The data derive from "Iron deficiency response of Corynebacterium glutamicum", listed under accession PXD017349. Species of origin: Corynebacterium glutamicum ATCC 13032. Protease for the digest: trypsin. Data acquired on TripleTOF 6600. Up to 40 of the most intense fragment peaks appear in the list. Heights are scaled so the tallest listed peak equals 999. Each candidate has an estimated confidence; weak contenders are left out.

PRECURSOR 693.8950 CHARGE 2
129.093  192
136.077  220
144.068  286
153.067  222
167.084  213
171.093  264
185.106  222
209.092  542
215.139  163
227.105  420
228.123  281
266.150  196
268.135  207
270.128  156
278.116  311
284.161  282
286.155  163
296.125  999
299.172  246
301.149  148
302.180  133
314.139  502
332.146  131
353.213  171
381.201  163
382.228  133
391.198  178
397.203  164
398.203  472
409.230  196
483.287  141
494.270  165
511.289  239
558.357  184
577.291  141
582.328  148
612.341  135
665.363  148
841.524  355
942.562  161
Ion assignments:
227.105 b2-H2O
314.139 b3-H2O
332.146 b3
558.357 y5
841.524 y8
942.562 y9
Shortlist:
1) [Acetyl]-TTSITPSVNLALK | very likely
Modifications: acetylation on the N-terminus
Molecular formula: C61H107N15O21
Mass error: -0.8 ppm
Share of listed intensity explained: 18%
Bond coverage: 4 of 12
Source protein: Quinolinate synthase (nadA, A0AB72VA21)
Taxon: Corynebacterium glutamicum
Measured neutral mass: 1385.775 Da
Order not shown by the fragments: T1-S3, P6-V8, N9-K13